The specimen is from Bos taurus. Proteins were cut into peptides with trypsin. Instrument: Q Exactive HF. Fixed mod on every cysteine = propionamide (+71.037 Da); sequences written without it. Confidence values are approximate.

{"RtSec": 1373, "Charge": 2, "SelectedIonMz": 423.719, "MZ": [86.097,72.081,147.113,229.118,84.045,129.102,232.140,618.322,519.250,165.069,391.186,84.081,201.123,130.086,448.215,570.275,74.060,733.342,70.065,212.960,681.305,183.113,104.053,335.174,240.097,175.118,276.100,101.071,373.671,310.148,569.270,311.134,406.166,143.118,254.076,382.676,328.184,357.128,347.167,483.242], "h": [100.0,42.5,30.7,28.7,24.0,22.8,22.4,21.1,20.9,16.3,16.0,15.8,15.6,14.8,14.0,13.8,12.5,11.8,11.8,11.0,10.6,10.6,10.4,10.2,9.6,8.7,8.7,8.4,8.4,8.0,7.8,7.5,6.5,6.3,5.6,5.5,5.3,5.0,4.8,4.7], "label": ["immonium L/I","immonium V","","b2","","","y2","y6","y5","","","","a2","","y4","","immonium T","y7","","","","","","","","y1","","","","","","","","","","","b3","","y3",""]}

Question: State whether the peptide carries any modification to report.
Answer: None.

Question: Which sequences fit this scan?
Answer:
1. IDVATDGR: 99%

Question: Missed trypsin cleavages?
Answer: None were missed.

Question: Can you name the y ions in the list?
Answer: y1, y2, y3, y4, y5, y6 and y7.